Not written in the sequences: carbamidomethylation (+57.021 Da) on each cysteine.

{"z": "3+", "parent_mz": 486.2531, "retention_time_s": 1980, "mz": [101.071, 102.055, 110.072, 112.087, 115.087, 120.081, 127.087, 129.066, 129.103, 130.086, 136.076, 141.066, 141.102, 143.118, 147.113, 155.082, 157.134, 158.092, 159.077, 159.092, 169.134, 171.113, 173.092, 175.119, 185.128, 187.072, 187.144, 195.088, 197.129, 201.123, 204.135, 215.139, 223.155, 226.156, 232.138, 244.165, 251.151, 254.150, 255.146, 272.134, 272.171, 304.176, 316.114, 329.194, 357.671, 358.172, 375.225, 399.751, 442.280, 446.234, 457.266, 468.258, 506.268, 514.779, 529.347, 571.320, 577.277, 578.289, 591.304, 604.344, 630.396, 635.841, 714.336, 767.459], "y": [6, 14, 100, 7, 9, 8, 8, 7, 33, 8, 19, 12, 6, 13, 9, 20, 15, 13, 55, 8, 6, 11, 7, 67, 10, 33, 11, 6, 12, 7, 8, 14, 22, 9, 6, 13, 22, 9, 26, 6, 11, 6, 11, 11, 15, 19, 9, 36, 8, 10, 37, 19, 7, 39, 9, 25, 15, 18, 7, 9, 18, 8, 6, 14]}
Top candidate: DAEIN[+0.9840]DLTVRPGR, probability 0.99
PTMs: deamidation on N5
Theoretical neutral mass: 1455.7318 Da
Precursor mass error: +3.9 ppm
Backbone bonds with an ion: 8 of 12
Protein match: SDR family oxidoreductase (OGH68_25935, A0ABY6IEG0)
Location: 217-229
Organism: Streptomyces peucetius
Observed mass: 1455.737 Da
Stretches of unproven order: D1-A2, L7-R10
Peak assignments: 102.055 is imm E, 112.087 is imm R-NH3, 158.092 is y1-NH3, 159.077 is a2, 175.119 is y1, 187.072 is b2, 232.138 is y2, 316.114 is b3, 329.194 is y3, 399.751 is y7^2, 457.266 is y8^2, 506.268 is y9-NH3^2, 514.779 is y9^2, 571.320 is y10^2, 635.841 is y11^2

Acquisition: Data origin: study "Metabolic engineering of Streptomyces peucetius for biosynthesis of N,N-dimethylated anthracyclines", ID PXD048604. Species sampled: Streptomyces peucetius subsp. caesius. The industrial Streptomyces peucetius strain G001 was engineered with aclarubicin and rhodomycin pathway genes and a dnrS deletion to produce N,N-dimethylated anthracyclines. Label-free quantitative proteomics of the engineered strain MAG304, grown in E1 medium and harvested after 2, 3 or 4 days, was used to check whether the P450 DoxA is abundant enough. Digest: trypsin. Mass spectrometer: Q Exactive HF. Fragmentation method: HCD.